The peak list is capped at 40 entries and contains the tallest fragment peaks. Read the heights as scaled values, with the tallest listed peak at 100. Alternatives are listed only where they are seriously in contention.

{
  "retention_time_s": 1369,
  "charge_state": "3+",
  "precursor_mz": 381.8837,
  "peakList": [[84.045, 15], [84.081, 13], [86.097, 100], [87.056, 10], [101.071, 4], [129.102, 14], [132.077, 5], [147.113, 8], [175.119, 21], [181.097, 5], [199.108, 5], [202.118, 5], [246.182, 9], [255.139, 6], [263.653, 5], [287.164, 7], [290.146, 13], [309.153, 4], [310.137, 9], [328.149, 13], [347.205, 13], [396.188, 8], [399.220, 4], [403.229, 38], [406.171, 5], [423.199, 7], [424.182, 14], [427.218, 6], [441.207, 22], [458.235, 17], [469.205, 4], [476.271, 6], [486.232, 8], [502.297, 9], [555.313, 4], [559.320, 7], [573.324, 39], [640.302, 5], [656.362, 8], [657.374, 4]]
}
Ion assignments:
imm. E-H2O	84.045
imm. K-NH3	84.081
imm. L/I	86.097
imm. N	87.056
imm. Q	101.071
y1-H2O	129.102
y1	147.113
b2-NH3	199.108
y2	246.182
y5^2	287.164
int. PTE-H2O	310.137
int. PTE	328.149
y7-NH3^2	399.220
int. PTEV	427.218
b4-NH3	441.207
b4	458.235
y4	476.271
y5-H2O	555.313
y5	573.324
Top candidate: KSNQIPTEVK (prob. 99%)
Modified residues: none | Bonds covered: 5 of 9 | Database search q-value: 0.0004 | Observed mass: 1142.629 Da | Order not shown by the fragments: K1-Q4, T7-E8

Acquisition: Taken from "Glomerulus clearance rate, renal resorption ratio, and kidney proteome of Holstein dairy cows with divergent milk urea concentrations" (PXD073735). Sample organism: Bos taurus. Experimental condition: strain: German Holstein; material: kidney cortex and medulla; medium: total mixed ration, 15% crude protein. The peptides result from digestion with trypsin. Measurements were performed with Q Exactive HF as the instrument.